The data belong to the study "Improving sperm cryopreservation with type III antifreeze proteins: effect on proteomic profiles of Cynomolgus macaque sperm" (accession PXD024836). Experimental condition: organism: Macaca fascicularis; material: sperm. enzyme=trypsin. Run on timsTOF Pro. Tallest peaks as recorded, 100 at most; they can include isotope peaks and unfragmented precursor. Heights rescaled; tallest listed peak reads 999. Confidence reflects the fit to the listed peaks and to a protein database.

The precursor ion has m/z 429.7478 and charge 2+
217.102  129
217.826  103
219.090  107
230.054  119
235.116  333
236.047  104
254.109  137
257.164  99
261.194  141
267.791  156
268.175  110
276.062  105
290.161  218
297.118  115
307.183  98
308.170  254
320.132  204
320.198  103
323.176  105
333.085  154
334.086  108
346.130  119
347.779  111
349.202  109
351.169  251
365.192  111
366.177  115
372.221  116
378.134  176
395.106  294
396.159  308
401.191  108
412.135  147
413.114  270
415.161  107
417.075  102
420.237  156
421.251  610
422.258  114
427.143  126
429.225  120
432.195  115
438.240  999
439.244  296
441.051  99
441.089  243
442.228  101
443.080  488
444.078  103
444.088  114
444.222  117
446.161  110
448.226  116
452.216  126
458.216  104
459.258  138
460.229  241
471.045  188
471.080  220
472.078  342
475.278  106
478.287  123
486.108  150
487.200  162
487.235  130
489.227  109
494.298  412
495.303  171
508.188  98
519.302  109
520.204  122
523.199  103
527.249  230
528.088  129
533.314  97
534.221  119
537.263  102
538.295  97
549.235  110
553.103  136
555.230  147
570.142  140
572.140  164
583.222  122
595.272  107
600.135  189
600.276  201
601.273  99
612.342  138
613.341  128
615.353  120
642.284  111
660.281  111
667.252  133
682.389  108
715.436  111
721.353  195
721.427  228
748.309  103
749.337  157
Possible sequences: no reliable match
Neutral mass: 857.481 Da